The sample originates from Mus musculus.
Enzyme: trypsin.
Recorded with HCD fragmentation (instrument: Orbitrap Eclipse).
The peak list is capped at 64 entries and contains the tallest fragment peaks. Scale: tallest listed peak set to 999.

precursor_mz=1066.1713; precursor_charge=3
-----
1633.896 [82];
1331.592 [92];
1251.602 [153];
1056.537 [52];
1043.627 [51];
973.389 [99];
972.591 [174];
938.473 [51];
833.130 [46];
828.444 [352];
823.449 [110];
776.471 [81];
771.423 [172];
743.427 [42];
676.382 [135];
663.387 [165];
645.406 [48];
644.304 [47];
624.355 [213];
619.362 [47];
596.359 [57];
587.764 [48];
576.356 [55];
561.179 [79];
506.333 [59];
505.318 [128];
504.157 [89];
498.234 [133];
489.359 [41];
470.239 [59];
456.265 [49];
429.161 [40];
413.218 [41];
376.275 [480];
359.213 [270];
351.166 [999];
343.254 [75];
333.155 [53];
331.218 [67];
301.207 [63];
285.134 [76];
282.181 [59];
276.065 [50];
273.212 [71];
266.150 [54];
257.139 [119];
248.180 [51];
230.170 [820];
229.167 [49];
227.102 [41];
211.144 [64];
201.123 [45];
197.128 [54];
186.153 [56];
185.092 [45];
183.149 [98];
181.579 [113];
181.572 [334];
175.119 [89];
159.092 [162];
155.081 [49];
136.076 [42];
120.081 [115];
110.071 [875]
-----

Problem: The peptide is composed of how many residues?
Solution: Residue count: 24.

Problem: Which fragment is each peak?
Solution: 376.28 = y1 +K(+229.16) | 505.32 = y2 +E | 619.36 = y3 +N | 676.38 = y4 +G | 823.45 = y5 +F | 938.47 = y6 +D | 1251.60 = y9 +PSE | 359.21 = b1 +(+229.16)-E | 456.27 = b2 +P | 624.36 = b4 +PA | 771.42 = b5 +F | 828.44 = b6 +G | 1056.54 = b8 +PM | 1331.59 = b10 +C(+57.02)D | 331.22 = a1 | 596.36 = a4 | 743.43 = a5 | 266.15 = int. PPA | 413.22 = int. PPAF | 429.16 = int. DPSE | 470.24 = int. PPAFG | 504.16 = int. PMC(+57.02)D | 120.08 = F immonium | 159.09 = W immonium | 230.17 = cleaved tag

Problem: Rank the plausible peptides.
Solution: (+229.16)-EPPAFGPMC(+57.02)DLLWSDPSEDFGNEK(+229.16)
Estimated confidence: 0.99

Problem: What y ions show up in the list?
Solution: y1, y2, y3, y4, y5, y6 and y9.